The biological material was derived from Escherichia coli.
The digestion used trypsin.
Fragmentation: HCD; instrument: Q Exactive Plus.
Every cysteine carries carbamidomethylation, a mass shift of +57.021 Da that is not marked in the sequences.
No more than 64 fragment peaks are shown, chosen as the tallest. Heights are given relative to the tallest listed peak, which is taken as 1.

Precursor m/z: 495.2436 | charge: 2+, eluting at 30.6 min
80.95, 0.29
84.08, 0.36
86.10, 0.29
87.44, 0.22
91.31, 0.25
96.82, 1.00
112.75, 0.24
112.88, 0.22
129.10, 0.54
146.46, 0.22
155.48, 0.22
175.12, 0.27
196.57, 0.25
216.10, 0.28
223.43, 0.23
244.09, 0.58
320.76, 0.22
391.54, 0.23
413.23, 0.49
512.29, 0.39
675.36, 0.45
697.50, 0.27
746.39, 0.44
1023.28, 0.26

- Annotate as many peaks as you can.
  175.12 y1 +R, 413.23 y3 +TH, 512.29 y4 +V, 675.36 y5 +Y, 746.39 y6 +A, 244.09 b2 +NE, 216.10 a2

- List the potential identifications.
  NEAYVTHR
P(correct): 0.99

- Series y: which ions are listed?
  y1, y3, y4, y5 and y6.